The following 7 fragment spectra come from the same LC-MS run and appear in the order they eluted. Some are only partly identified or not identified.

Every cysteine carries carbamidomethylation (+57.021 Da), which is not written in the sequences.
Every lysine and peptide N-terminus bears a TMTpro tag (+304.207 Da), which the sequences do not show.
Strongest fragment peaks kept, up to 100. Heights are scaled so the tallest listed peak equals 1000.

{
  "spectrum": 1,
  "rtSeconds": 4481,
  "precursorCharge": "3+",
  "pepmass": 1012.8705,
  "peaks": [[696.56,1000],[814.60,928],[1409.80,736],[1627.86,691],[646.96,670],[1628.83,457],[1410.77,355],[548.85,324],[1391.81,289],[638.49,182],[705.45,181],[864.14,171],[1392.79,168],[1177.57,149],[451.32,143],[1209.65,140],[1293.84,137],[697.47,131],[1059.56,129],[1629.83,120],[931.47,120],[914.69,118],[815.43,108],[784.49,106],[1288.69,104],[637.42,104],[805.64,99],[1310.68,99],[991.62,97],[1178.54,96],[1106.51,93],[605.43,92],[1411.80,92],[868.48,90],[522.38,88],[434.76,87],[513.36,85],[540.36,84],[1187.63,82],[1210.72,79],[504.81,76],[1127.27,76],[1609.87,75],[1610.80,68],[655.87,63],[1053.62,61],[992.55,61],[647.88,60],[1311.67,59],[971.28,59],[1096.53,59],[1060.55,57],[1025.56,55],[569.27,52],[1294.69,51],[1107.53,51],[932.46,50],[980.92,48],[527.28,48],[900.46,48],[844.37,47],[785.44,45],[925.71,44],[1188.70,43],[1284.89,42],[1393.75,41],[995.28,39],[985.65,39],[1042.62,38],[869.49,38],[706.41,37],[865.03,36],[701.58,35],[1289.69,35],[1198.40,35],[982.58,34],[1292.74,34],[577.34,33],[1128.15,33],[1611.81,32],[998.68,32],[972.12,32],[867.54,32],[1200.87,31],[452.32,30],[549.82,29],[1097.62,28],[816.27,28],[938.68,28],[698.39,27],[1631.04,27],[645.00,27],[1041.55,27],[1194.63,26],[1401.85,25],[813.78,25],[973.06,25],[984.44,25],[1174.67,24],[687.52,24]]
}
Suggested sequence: GSQQYR[+0.9840]ALTVPELTQQM[+15.9949]FDAK
Estimated confidence: 0.90
Residues the ladder does not order: G1-Q3, Q4-Y5, P11-E12
Annotation:
- 434.76: b5^2
- 451.32: y1
- 452.32: y1+i
- 513.36: b6^2
- 522.38: y2
- 548.85: b7^2
- 577.34: b3
- 605.43: b8^2
- 637.42: y3
- 655.87: b9^2
- 696.56: b10-H2O^2
- 705.45: b4 or b10^2
- 784.49: y4
- 785.44: y4+i
- 805.64: y11-H2O^2
- 814.60: y11^2
- 864.14: y12^2
- 868.48: b5
- 869.49: b5+i
- 914.69: y13^2
- 925.71: b14^2
- 931.47: y5
- 932.46: y5+i
- 971.28: y14^2
- 1025.56: b6
- 1041.55: y6-H2O
- 1053.62: b16^2
- 1059.56: y6
- 1060.55: y6+i
- 1096.53: b7
- 1097.62: b7+i
- 1127.27: b17^2
- 1187.63: y7
- 1188.70: y7+i
- 1209.65: b8
- 1210.72: b8+i
- 1288.69: y8
- 1289.69: y8+i
- 1292.74: b9-H2O
- 1293.84: b20^2
- 1310.68: b9
- 1311.67: b9+i
- 1391.81: b10-H2O
- 1392.79: b10-H2O+i
- 1401.85: y9
- 1409.80: b10
- 1410.77: b10+i
- 1609.87: y11-H2O
- 1627.86: y11
- 1628.83: y11+i

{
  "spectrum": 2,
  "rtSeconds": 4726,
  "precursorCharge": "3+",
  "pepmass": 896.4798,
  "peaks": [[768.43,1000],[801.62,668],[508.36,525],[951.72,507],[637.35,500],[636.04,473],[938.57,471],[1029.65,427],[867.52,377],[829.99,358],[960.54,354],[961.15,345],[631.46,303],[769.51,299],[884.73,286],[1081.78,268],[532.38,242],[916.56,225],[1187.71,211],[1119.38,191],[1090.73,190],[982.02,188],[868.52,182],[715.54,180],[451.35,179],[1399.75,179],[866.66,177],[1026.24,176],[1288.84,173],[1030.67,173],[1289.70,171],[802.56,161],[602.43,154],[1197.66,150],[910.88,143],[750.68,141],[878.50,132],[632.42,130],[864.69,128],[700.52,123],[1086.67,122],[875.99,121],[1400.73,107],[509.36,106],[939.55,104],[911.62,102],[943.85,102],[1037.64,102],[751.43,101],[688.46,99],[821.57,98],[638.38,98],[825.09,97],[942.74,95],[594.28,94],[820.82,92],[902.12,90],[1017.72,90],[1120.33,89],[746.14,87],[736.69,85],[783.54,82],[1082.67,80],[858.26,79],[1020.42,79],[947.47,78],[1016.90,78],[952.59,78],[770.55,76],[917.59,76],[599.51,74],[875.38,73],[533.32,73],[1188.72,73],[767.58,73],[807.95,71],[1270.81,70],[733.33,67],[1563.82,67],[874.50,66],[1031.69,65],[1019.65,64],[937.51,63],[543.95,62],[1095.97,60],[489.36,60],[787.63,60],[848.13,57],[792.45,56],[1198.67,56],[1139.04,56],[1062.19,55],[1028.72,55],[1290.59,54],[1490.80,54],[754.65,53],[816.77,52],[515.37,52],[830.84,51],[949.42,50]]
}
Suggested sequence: GAVVGIDLGTTN[+0.9840]SCVAVMEGK
Estimated confidence: 0.95
Taxon: Homo sapiens; Residues the ladder does not order: G1-V3, N12-S13
Annotation:
- 451.35: y1
- 508.36: y2
- 509.36: y2+i
- 532.38: b3
- 533.32: b3+i
- 594.28: b10^2
- 599.51: y8^2
- 631.46: b4
- 632.42: b4+i
- 636.04: b11-H2O^2
- 637.35: y3
- 638.38: y3+i
- 688.46: b5
- 700.52: y10^2
- 746.14: b13^2
- 768.43: y4
- 769.51: y4+i
- 783.54: b6-H2O
- 792.45: y12-H2O^2
- 801.62: y12^2 or b6
- 829.99: y13^2
- 866.66: b15-H2O^2
- 867.52: y5
- 868.52: y5+i
- 902.12: b16-H2O^2
- 910.88: b16^2
- 916.56: b7
- 917.59: b7+i
- 938.57: y6
- 939.55: y6+i
- 943.85: y15^2
- 951.72: b17-H2O^2
- 960.54: b17^2
- 1019.65: y7-H2O
- 1026.24: b18^2
- 1029.65: b8
- 1030.67: b8+i
- 1037.64: y7
- 1081.78: b19-H2O^2
- 1086.67: b9
- 1090.73: b19^2
- 1119.38: b20^2 or y19-H2O^2
- 1187.71: b10
- 1188.72: b10+i
- 1197.66: y8
- 1198.67: y8+i
- 1270.81: b11-H2O
- 1288.84: b11
- 1289.70: b11+i
- 1399.75: y10
- 1400.73: y10+i
- 1490.80: b13

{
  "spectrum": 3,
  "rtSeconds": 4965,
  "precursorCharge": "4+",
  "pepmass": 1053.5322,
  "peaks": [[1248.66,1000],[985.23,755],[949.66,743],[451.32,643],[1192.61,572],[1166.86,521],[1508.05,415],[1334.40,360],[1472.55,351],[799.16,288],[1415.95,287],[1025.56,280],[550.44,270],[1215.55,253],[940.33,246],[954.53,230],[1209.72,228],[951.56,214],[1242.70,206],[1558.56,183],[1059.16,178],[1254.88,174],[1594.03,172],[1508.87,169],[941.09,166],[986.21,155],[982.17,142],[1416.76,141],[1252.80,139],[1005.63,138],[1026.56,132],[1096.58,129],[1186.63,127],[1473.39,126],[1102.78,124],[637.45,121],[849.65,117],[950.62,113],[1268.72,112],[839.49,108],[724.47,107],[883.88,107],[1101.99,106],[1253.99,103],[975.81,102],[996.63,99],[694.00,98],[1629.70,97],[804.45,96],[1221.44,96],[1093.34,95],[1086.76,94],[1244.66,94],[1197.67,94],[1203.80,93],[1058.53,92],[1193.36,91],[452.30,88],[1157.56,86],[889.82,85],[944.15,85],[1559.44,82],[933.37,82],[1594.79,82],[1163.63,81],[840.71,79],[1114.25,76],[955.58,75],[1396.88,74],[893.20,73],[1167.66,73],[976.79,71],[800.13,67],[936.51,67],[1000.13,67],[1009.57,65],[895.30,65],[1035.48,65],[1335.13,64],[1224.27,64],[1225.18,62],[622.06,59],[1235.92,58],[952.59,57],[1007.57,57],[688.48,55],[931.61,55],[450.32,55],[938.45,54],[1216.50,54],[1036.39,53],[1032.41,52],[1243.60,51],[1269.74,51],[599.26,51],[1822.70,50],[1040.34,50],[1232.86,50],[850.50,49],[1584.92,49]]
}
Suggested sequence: TNVANFPGHSGPITSIAFSEN[+0.9840]GYYLATAADDSSVK
Estimated confidence: 0.85
Taxon: Homo sapiens; Residues the ladder does not order: T1-N5, P7-H9, S10-G11, P12-I13
Annotation:
- 451.32: y1
- 452.30: y1+i
- 550.44: y2
- 599.26: y9^2
- 622.06: b9^2
- 637.45: y3
- 694.00: b11^2
- 724.47: y4
- 799.16: b13^2
- 804.45: b5
- 839.49: y5
- 849.65: b14^2
- 893.20: b15^2
- 936.51: y6-H2O
- 949.66: b16^2
- 951.56: b6
- 952.59: b6+i
- 954.53: y6
- 955.58: y6+i
- 985.23: b17^2
- 1007.57: y7-H2O
- 1025.56: y7
- 1026.56: y7+i
- 1058.53: b18^2
- 1093.34: b19-H2O^2
- 1096.58: y8
- 1101.99: b19^2
- 1157.56: y19^2
- 1166.86: b20^2
- 1197.67: y9
- 1224.27: b21^2
- 1242.70: b9
- 1248.66: y21-H2O^2
- 1252.80: b22^2
- 1268.72: y10
- 1269.74: y10+i
- 1334.40: b23^2
- 1415.95: b24^2
- 1472.55: b25^2
- 1508.05: b26^2
- 1558.56: b27^2
- 1584.92: b28-H2O^2
- 1594.03: b28^2
- 1629.70: b29^2

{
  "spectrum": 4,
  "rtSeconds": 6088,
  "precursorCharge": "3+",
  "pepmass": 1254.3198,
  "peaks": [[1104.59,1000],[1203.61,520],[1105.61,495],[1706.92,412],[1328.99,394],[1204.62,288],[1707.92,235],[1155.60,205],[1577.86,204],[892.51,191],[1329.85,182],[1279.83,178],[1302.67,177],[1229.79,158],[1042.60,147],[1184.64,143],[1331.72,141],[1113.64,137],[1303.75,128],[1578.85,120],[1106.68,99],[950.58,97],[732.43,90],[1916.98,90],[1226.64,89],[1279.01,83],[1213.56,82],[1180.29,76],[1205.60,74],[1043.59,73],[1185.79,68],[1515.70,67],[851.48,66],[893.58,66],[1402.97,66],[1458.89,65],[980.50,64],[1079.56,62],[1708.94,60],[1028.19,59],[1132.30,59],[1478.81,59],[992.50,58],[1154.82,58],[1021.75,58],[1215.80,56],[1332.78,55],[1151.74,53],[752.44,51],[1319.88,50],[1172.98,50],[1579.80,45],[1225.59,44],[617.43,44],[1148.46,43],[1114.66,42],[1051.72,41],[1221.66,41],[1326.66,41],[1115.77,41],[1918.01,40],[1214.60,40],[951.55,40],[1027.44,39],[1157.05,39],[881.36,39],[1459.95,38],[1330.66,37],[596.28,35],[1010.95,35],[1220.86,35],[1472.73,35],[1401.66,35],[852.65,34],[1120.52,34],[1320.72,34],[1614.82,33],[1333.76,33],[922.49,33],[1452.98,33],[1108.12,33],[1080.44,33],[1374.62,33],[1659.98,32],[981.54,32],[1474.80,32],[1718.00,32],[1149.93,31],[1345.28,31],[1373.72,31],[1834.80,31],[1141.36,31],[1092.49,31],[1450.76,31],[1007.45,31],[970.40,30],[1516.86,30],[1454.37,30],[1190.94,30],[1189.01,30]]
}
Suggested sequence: ALQDPNVAAFM[+15.9949]VEPIQGEAGVVVPDPGYLMGVR selected as M+1
Estimated confidence: 0.99
Taxon: Homo sapiens; Residues the ladder does not order: A1-Q3, P5-V7, P14-I15, Q16-A19, G20-V21, P26-R33
Annotation:
- 617.43: b3
- 732.43: b4
- 892.51: y8
- 893.58: y8+i
- 922.49: y18^2
- 1007.45: y9
- 1042.60: b7
- 1043.59: b7+i
- 1104.59: y10
- 1105.61: y10+i
- 1113.64: b8
- 1114.66: b8+i
- 1151.74: b19^2
- 1184.64: b9
- 1185.79: b9+i
- 1203.61: y11
- 1204.62: y11+i
- 1229.79: b21^2
- 1279.01: b22^2
- 1302.67: y12
- 1328.99: b23^2
- 1331.72: b10
- 1332.78: b10+i
- 1458.89: y14
- 1459.95: y14+i
- 1478.81: b11
- 1577.86: b12
- 1578.85: b12+i
- 1706.92: b13
- 1707.92: b13+i
- 1916.98: b15
- 1918.01: b15+i

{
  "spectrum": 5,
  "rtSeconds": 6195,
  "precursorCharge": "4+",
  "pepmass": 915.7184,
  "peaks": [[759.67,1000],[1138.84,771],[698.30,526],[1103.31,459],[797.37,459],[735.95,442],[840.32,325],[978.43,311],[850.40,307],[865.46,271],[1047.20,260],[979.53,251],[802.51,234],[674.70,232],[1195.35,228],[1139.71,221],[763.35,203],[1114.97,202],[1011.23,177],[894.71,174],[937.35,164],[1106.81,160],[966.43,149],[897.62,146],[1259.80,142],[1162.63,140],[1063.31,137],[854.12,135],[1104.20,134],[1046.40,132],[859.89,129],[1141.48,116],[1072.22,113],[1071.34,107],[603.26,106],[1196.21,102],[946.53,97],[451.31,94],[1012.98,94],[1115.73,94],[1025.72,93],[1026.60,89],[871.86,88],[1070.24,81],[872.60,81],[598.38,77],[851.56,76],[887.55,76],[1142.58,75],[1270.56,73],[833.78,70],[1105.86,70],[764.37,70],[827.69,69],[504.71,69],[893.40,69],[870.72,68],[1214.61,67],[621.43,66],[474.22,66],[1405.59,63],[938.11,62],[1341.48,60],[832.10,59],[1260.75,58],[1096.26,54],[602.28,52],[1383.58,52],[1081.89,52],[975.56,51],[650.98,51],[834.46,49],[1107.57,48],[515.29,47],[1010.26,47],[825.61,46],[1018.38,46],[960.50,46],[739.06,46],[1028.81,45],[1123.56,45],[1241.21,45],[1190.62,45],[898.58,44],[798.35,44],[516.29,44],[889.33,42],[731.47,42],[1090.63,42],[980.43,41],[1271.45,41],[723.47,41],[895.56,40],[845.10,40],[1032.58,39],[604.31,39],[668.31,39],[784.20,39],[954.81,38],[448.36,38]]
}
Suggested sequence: VLGAHILGPGAGEMVNEAALALEYGASCEDIAR selected as M+1
Estimated confidence: 0.90
Taxon: Homo sapiens; Residues the ladder does not order: V1-P9, G10-G12, E13-V15, N16-E17, G25-A26, D30-R33
Annotation:
- 474.22: y4
- 603.26: y5
- 604.31: y5+i
- 674.70: b12^2
- 763.35: y6
- 764.37: y6+i
- 850.40: y7
- 851.56: y7+i
- 854.12: b15^2
- 975.56: b17^2
- 978.43: y9
- 1011.23: b18^2
- 1046.40: b19^2
- 1103.31: b20^2
- 1123.56: y10-H2O
- 1138.84: b21^2
- 1141.48: y10
- 1142.58: y10+i
- 1162.63: b9
- 1195.35: b22^2
- 1259.80: b23^2
- 1270.56: y11
- 1271.45: y11+i
- 1383.58: y12

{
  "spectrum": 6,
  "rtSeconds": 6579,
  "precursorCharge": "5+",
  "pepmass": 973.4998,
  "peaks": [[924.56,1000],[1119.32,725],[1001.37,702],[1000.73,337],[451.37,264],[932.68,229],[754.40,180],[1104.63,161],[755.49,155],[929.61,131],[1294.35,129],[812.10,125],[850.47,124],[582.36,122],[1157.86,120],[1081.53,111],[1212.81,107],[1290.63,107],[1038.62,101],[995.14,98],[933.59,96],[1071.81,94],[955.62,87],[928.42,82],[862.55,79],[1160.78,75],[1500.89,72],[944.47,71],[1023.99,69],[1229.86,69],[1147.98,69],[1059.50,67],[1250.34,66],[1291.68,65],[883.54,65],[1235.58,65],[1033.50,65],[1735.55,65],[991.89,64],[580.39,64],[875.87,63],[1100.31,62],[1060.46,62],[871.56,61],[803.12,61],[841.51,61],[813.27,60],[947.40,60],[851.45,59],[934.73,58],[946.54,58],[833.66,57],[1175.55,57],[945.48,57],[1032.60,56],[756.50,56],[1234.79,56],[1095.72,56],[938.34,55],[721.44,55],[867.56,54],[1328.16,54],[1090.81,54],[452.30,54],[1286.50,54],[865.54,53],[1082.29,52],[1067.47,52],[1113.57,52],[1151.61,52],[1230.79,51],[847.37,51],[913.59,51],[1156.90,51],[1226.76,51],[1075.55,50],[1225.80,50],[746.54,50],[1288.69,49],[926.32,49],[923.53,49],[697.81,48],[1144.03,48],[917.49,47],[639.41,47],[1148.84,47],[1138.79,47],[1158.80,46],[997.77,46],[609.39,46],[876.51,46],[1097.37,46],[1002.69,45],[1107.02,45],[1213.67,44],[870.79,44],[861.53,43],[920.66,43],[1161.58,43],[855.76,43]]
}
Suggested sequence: LMGDEPDLDPDINKDFFESNVLQLDPSLLTEN[+0.9840]GMK
Estimated confidence: 0.98
Residues the ladder does not order: L1-D4, D7-L8, P10-K14, F17-V21, L22-Q23, L24-D25, P26-T30
Annotation:
- 451.37: y1
- 452.30: y1+i
- 582.36: y2
- 639.41: y3
- 721.44: b4
- 754.40: y4
- 812.10: y12^2
- 850.47: b5
- 851.45: b5+i
- 883.54: y5
- 932.68: y14^2
- 947.40: b6
- 1081.53: b14^2
- 1175.55: b8
- 1212.81: b16^2
- 1290.63: b9
- 1291.68: b9+i
- 1294.35: y20^2
- 1500.89: b21^2
- 1735.55: b25^2

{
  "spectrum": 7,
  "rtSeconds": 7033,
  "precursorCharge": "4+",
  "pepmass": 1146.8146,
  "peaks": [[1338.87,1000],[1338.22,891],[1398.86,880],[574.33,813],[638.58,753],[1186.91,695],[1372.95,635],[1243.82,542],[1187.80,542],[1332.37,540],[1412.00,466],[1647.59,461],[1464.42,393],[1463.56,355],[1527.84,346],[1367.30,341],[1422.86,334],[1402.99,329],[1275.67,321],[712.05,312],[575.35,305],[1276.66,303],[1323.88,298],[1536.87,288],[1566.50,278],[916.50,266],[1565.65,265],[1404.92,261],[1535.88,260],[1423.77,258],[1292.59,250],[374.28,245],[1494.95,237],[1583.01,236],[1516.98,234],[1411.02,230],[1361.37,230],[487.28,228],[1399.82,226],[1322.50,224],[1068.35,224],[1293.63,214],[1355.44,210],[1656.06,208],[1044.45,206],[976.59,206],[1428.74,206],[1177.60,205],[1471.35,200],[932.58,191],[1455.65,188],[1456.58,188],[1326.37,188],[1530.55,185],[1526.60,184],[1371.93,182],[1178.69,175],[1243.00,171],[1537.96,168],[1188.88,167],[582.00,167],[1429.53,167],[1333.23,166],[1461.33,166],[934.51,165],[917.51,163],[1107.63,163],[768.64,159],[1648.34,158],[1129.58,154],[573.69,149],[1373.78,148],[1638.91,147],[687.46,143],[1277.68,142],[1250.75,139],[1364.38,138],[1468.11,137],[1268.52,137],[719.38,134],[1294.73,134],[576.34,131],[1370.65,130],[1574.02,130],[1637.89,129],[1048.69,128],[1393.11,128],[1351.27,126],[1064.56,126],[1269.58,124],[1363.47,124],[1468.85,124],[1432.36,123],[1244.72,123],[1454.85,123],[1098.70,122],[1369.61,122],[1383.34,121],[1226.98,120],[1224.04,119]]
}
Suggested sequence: SVNESLNNLFITEEDYQALRTSIDAYDNFDN[+0.9840]ISLAQR
Estimated confidence: 0.70
Lower-ranked matches: SVNESLNN[+0.9840]LFITEEDYQALRTSIDAYDNFDNISLAQR (0.10)
Annotation (first sequence):
- 374.28: y3
- 487.28: y4
- 574.33: y5
- 575.35: y5+i
- 687.46: y6
- 916.50: b6-H2O
- 934.51: b6
- 1048.69: b7
- 1064.56: y9
- 1186.91: b18^2
- 1275.67: b9
- 1276.66: b9+i
- 1371.93: b21^2
- 1422.86: b10
- 1423.77: b10+i
- 1527.84: y13
- 1535.88: b11
- 1536.87: b11+i

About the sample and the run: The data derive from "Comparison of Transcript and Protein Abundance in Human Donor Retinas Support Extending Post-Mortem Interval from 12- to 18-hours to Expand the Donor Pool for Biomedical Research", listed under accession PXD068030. The sample comes from Homo sapiens. Experimental condition: material: retina (macular punch inferior to fovea); mixed in multiplex: post-mortem interval 12 h and 18 h, 7 donors; fraction: high pH fraction 27% acetonitrile. The digest was prepared with trypsin. The instrument was Orbitrap Eclipse, and the fragmentation method was CID. Expect fragment mass errors of up to 0.5 m/z.